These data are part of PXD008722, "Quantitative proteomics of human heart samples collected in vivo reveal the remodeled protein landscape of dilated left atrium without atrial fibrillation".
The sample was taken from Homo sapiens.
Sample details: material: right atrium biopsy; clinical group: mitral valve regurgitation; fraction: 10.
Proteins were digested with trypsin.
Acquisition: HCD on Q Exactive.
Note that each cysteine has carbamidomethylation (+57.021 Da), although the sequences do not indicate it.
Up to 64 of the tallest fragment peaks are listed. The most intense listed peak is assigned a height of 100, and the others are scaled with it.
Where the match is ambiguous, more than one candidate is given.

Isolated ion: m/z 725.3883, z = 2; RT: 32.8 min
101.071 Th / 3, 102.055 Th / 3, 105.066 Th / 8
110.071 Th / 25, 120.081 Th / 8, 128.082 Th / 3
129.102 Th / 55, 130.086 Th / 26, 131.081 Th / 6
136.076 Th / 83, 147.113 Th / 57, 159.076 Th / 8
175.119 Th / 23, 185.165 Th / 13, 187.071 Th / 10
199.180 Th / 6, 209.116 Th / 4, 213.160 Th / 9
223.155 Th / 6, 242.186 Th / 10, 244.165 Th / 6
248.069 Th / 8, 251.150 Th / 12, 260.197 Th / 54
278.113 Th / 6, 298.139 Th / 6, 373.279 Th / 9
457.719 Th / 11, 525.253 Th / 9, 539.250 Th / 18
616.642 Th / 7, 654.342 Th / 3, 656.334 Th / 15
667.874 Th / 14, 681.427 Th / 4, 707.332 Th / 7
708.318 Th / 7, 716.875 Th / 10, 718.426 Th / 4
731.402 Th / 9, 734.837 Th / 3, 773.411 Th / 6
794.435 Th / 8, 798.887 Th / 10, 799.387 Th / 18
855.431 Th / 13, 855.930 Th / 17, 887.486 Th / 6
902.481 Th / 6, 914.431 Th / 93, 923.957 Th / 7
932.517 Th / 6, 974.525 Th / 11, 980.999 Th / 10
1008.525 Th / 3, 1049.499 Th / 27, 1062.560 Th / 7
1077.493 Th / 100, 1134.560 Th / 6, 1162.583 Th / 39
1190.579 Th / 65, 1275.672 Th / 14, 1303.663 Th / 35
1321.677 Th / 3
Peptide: DAVRVDSGNYILK
Certainty: confident, 99%
Modifications: none
Molecular formula: C63H104N18O21
Monoisotopic mass: 1448.7623 Da
Mass error: -0.2 ppm
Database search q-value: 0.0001
Residues whose order the peaks leave open: V3-R4, V5-D6, S7-N9
Peak assignments:
y1	147.113
y2	260.197
y3	373.279
y7	794.435
y9	1008.525
y12++	667.874
b2	187.071
b6	656.334
b9	914.431
b9++	457.719
b10	1077.493
b10++	539.250
b11	1190.579
b12	1303.663
y1-H2O	129.102
y1-NH3	130.086
y2-H2O	242.186
a2	159.076
a10	1049.499
a11	1162.583
a12	1275.672
prec-NH3++	716.875
int NY	278.113
Y immonium	136.076